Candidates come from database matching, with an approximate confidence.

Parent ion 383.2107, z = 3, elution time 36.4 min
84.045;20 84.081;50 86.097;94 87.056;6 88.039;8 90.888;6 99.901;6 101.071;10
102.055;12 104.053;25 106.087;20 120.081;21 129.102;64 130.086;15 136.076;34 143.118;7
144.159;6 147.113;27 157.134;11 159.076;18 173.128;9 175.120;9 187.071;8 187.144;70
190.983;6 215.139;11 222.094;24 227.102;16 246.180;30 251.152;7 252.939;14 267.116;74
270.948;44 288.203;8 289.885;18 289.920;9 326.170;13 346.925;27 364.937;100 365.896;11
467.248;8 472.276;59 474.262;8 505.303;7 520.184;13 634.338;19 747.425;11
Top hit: TLDALEETKK
Chance of being right: 99%
Competing matches: n/a
Theoretical neutral mass: 1146.6132 Da; Error: -2.6 ppm; Explained intensity: 38%; Bond coverage: 5 of 9; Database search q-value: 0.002; Protein match: Short chain dehydrogenase (BATR1942_04800, A0ABN3Z8U5); Taxon: Bacillus atrophaeus; Stretches of unproven order: T1-L2, D3-A4, E7-K9
Interpreted peaks:
- 147.113: y1
- 505.303: y4
- 634.338: y5
- 747.425: y6
- 467.248: y8²⁺
- 215.139: b2
- 129.102: y1-H2O
- 130.086: y1-NH3
- 187.144: a2
- 84.045: imm. E-H2O
- 84.081: imm. K-NH3
- 86.097: imm. L/I
- 88.039: imm. D
- 102.055: imm. E

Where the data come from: Biological source: Bacillus atrophaeus ATCC 9372. Experimental condition: strain: ATCC 9372; material: spores; extract: SDS-PAGE single band, trypsin digest. Proteins were proteolysed with trypsin. The mass spectrometer was Q Exactive HF.